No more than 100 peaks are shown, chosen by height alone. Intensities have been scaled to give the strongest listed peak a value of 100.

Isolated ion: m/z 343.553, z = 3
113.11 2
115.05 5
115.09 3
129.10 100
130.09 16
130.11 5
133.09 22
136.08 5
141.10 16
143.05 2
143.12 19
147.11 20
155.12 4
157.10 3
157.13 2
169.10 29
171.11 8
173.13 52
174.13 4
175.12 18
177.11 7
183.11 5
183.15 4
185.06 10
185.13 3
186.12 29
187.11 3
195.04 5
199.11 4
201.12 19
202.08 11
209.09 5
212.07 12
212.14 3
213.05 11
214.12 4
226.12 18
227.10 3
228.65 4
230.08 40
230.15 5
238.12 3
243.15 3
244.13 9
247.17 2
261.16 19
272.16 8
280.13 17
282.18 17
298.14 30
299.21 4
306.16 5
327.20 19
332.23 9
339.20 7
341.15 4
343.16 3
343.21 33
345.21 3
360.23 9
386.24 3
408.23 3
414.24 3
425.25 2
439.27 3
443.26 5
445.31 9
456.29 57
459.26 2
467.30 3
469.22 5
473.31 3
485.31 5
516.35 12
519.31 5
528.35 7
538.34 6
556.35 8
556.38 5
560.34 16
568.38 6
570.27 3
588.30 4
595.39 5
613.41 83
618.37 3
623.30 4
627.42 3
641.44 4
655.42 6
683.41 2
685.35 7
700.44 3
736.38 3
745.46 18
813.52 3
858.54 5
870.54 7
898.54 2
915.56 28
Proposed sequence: LGLK(cam)SLVNK (confidence 0.90)
Formula: C46H85N13O13
Calculated monoisotopic mass: 1027.6390 Da
Share of listed intensity explained: 28%
Bond coverage: 8 of 8
Protein match: Histone H1.1 (H1-1, P43275)
Protein positions: 84-92
Organism: Mus musculus
Measured neutral mass: 1027.637 Da
Order taken from the database: none
Labelled peaks: y1-H2O 129.10, y8 915.56, y1 147.11, y2 261.16, a2 143.12, y6 745.46, y5 560.34, y1-NH3 130.09, y2-NH3 244.13, y3 360.23, b2 171.11, b5 556.35, y5-NH3(2+) 272.16, a5 528.35, b5-H2O 538.34, y7 858.54, y1-H2O isotope 130.11, y4 473.31, y2-H2O 243.15, y8-NH3 898.54

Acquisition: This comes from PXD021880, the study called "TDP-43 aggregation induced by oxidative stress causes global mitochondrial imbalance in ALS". Taxon: Mus musculus. Peptides were produced with trypsin as the protease. Tandem mass spectra were obtained on Q Exactive HF. These are deconvoluted peaks, so an ion of higher charge, the precursor included, can appear at its 1+ m/z.